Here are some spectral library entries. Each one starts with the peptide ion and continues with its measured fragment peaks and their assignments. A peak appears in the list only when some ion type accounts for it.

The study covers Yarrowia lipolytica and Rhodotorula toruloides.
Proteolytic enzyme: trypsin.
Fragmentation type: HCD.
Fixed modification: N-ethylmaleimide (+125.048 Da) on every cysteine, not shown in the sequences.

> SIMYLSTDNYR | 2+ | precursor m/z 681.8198
peak(136.075, 6) imm. Y
peak(173.127, 61) a2
peak(201.122, 40) b2
peak(267.115, 23) int. MY-CO
peak(295.109, 15) int. MY
peak(332.162, 33) b3
peak(408.195, 8) int. IMY
peak(452.226, 5) y3
peak(467.229, 6) a4
peak(495.221, 8) b4
peak(567.249, 11) y4
peak(668.299, 17) y5
peak(737.324, 7) y6-H2O
peak(755.330, 100) y6
peak(868.414, 93) y7
peak(1031.475, 76) y8
peak(1162.516, 56) y9
Match confidence: almost certain, 99%

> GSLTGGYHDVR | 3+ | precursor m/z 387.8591
peak(110.071, 16) imm. H
peak(117.065, 10) a2
peak(127.050, 3) b2-H2O
peak(131.081, 5) int. TG-CO
peak(136.075, 34) imm. Y
peak(145.060, 10) b2
peak(159.076, 7) int. TG
peak(173.128, 16) int. SL-CO
peak(175.119, 19) y1
peak(187.144, 8) int. LT-CO
peak(201.123, 3) int. SL
peak(215.139, 5) int. LT
peak(216.098, 8) int. TGG
peak(240.134, 8) b3-H2O
peak(253.093, 8) int. HD
peak(257.160, 3) y2-NH3
peak(263.640, 31) y4++
peak(274.187, 100) y2
peak(345.172, 14) y5++
peak(373.682, 21) y6++
peak(402.193, 57) y7++
peak(415.176, 4) int. GGYH
peak(443.712, 8) y8-H2O++
peak(452.717, 66) y8++
peak(500.253, 4) y9-H2O++
peak(509.257, 8) y9++
peak(526.273, 36) y4
peak(689.336, 10) y5
peak(746.358, 15) y6
peak(803.377, 34) y7
peak(904.422, 11) y8
Match confidence: almost certain, 99%

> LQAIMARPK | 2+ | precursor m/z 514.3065
peak(225.122, 10) b2-NH3
peak(242.149, 41) b2
peak(244.165, 4) y2
peak(313.186, 24) b3
peak(449.248, 12) y8-NH3++
peak(471.303, 10) y4
peak(602.343, 31) y5
peak(715.427, 28) y6
peak(784.442, 4) b7
peak(786.463, 100) y7
peak(897.494, 7) y8-NH3
Match confidence: almost certain, 99%

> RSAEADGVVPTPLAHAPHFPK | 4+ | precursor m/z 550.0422
peak(120.080, 4) imm. F
peak(129.102, 3) y1-H2O
peak(171.112, 7) int. PT-CO
peak(183.148, 10) int. PL-CO
peak(199.107, 8) int. PT
peak(211.143, 11) int. PL
peak(226.154, 3) y2-H2O
peak(244.165, 18) y2
peak(282.180, 5) int. PLA
peak(344.153, 4) b7++
peak(391.232, 5) y3
peak(393.689, 7) b8++
peak(438.243, 17) y12+++
peak(444.219, 8) b4
peak(471.262, 4) y13+++
peak(515.256, 5) b5
peak(557.810, 64) y10++
peak(599.322, 4) y11-H2O++
peak(608.335, 9) y11++
peak(617.342, 9) int. PTPLAH
peak(625.341, 9) y5
peak(630.279, 8) b6
peak(647.855, 18) y12-H2O++
peak(656.860, 100) y12++
peak(687.303, 56) b7
peak(696.383, 6) y6
peak(706.393, 26) y13++
peak(758.376, 12) a8
peak(768.357, 7) b8-H2O
peak(786.371, 89) b8
peak(833.435, 8) y7
peak(885.437, 14) b9
peak(904.475, 6) y8
peak(1114.609, 13) y10
Match confidence: almost certain, 99%